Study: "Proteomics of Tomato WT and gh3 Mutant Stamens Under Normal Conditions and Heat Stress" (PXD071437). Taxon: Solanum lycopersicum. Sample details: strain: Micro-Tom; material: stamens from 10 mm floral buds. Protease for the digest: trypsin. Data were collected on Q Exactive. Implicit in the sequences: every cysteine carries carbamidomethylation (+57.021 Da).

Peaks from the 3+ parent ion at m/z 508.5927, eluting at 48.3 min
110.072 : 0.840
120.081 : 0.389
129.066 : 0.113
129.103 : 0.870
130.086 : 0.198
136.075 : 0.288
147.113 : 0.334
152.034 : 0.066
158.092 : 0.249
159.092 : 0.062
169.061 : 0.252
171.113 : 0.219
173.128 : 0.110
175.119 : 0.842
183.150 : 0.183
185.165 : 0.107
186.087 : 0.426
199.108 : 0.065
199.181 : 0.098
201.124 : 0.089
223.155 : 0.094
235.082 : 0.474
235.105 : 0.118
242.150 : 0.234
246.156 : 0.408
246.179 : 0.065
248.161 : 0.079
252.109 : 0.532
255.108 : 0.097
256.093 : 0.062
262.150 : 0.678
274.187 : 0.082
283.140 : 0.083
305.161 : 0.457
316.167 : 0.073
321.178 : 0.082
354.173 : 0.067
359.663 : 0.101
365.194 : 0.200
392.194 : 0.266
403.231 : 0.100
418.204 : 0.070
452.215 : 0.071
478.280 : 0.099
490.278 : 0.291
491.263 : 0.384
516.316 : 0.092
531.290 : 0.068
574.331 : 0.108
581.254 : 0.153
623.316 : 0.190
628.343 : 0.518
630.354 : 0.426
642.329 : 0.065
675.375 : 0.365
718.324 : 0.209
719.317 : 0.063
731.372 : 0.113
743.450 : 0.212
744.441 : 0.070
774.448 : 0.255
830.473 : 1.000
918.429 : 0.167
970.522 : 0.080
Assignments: 147.113 is y1 +K | 321.178 is y3 +SS | 452.215 is y4 +M | 581.254 is y5 +E | 718.324 is y6 +H | 359.663 is y6++ | 918.429 is y8 +SL | 252.109 is b2 +NH | 365.194 is b3 +I | 478.280 is b4 +L | 129.103 is y1-H2O | 130.086 is y1-NH3 | 235.082 is b2-NH3 | 110.072 is Imm-H
Leading candidate: NHILQSLHEMSSK
Estimated confidence: 99%
Mods: none; Elemental formula: C64H106N20O21S; Precursor error: +0.0 ppm; Share of listed intensity explained: 28%; Cleavages seen: 9 of 12; Protein: P-type Ca(2+) transporter (LOC101257236, A0A3Q7J1A8); Protein positions: 566-578; Taxon: Solanum lycopersicum; Order taken from the database: N1-H2, S6-L7